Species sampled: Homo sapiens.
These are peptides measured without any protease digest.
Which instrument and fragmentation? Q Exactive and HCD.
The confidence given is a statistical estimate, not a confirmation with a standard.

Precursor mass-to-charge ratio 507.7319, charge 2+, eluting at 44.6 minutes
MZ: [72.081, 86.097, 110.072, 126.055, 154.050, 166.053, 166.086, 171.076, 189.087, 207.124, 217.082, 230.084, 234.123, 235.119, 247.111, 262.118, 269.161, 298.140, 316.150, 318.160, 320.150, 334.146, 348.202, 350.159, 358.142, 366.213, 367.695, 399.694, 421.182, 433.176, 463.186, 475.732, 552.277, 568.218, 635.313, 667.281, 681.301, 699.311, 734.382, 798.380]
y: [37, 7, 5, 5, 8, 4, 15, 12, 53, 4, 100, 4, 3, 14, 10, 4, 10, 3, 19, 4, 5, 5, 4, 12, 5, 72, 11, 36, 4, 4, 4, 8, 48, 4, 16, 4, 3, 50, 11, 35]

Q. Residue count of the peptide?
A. It contains 9 residues.

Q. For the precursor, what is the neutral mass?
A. It is 1013.449 Da, since (m/z − 1.00728) × 2 gives that value.

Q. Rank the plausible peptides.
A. SEVM(ox)GEPHL 99%

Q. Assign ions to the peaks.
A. [(217.08, "b_2"), (366.21, "y_3"), (189.09, "a_2"), (699.31, "y_6"), (552.28, "y_5"), (72.08, "immonium V"), (399.69, "y_7(2+)"), (798.38, "y_7"), (316.15, "b_3"), (635.31, "y_6-CH4SO"), (235.12, "PH internal"), (350.16, "y_6(2+)"), (367.70, "y_7-CH4SO(2+)"), (734.38, "y_7-CH4SO"), (269.16, "y_2"), (247.11, "VM(ox) internal"), (475.73, "precursor-CH4SO(2+)"), (86.10, "immonium L/I"), (110.07, "immonium H"), (433.18, "b_8-H2O(2+)"), (207.12, "PH-CO internal"), (348.20, "y_3-H2O"), (421.18, "GEPH internal"), (318.16, "y_6-CH4SO(2+)"), (463.19, "b_4"), (681.30, "y_6-H2O"), (298.14, "b_3-H2O")]